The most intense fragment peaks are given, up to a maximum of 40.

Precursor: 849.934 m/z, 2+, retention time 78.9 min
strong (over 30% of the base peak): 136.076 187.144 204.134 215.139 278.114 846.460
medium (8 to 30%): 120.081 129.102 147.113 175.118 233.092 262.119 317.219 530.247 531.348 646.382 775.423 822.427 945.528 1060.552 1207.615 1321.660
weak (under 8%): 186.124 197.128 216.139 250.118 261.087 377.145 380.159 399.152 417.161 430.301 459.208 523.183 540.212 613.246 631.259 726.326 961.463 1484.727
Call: TLYNFDVAEDTIIGK
ID confidence: 99%
Also possible: -
Molecular formula: C77H119N17O26 | Matched intensity: 85% | Backbone bonds with an ion: 13 of 14 | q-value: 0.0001 | Protein match: Cadherin (DPMN_007529, A0A9D4MXI7) | Location: 1180-1194 | Protein's organism: Dreissena polymorpha | Residues the ladder does not order: T1-L2
Labelled peaks: imm F 120.081; y1-H2O 129.102; imm Y 136.076; y1 147.113; y2-H2O 186.124; a2 187.144; b2-H2O 197.128; y2 204.134; b2 215.139; internal-YN-CO 250.118; internal-NF 262.119; internal-YN 278.114; y3 317.219; internal-NFD 377.145; internal-AEDT 417.161; y4 430.301; internal-EDTI 459.208; y5 531.348; internal-YNFD 540.212; y6 646.382; y7 775.423; y8 846.460; y9 945.528; y10 1060.552; y11 1207.615; y12 1321.660; y13 1484.727

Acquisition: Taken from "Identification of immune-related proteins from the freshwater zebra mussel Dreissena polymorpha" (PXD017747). The sample analysed here came from Dreissena polymorpha. Protease: trypsin. Measured on Q Exactive HF.